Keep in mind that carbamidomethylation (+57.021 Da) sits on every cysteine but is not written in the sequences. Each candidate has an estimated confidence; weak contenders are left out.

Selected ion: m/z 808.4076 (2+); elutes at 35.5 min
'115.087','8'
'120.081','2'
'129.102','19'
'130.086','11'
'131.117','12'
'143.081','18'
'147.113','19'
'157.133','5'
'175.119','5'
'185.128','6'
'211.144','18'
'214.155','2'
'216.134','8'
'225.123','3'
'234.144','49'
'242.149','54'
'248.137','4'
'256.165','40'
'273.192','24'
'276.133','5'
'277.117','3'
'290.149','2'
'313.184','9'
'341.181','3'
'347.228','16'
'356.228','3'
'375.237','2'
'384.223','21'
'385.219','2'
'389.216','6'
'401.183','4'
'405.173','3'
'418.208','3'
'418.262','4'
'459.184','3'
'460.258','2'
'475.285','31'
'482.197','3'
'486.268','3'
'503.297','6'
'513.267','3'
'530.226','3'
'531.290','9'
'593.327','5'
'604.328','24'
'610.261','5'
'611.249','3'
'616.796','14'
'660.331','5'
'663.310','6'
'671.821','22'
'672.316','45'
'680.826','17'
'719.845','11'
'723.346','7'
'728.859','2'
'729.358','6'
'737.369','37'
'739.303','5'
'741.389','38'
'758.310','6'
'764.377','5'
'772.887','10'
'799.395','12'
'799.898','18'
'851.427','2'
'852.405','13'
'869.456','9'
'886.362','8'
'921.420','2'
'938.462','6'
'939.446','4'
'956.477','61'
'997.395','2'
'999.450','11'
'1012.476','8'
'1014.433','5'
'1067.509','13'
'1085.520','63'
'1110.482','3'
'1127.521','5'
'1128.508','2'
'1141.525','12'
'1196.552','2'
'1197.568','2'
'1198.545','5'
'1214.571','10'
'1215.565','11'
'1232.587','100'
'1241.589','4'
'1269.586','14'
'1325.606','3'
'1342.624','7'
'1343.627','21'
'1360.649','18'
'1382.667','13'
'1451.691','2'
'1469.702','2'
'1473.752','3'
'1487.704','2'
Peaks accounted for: 147.113 y1, 234.144 y2, 347.228 y3, 418.262 y4, 475.285 y5, 604.328 y6, 741.389 y7, 956.477 y9, 1085.520 y10, 1232.587 y11, 616.796 y11 2+, 1360.649 y12, 680.826 y12 2+, 737.369 y13 2+, 772.887 y14 2+, 143.081 b2, 256.165 b3, 384.223 b4, 531.290 b5, 660.331 b6, 1012.476 b9, 1141.525 b10, 1198.545 b11, 1269.586 b12, 1382.667 b13, 1469.702 b14, 129.102 y1-H2O, 130.086 y1-NH3, 216.134 y2-H2O, 851.427 y8-H2O, 938.462 y9-H2O, 939.446 y9-NH3, 1067.509 y10-H2O, 1214.571 y11-H2O, 1215.565 y11-NH3, 1342.624 y12-H2O, 1343.627 y12-NH3, 671.821 y12-H2O 2+, 672.316 y12-NH3 2+, 728.859 y13-NH3 2+, 764.377 y14-NH3 2+, 729.358 b7-H2O, 1451.691 b14-H2O, 115.087 a2, 356.228 a4, 503.297 a5, 1241.589 a12, 799.395 prec-H2O 2+, 799.898 prec-NH3 2+, 157.133 internal-AL-CO, 185.128 internal-AL, 214.155 internal-LQ-CO, 242.149 internal-LQ, 248.137 internal-QF-CO, 276.133 internal-QF, 277.117 internal-FE, 313.184 internal-ALQ, 389.216 internal-LQF, 405.173 internal-QFE, 482.197 internal-ESQH, 120.081 imm(F)
Match: AALQFESQHEGALSK, 0.99
Modified residues: none; Elemental formula: C70H110N20O24; Monoisotopic mass: 1614.8002 Da; Explained intensity: 83%; Cleavages seen: 13 of 14; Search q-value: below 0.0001

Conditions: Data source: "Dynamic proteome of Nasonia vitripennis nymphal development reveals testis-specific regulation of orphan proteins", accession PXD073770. Derived from Nasonia vitripennis. Cleaved with trypsin. The instrument in this experiment was Q Exactive HF.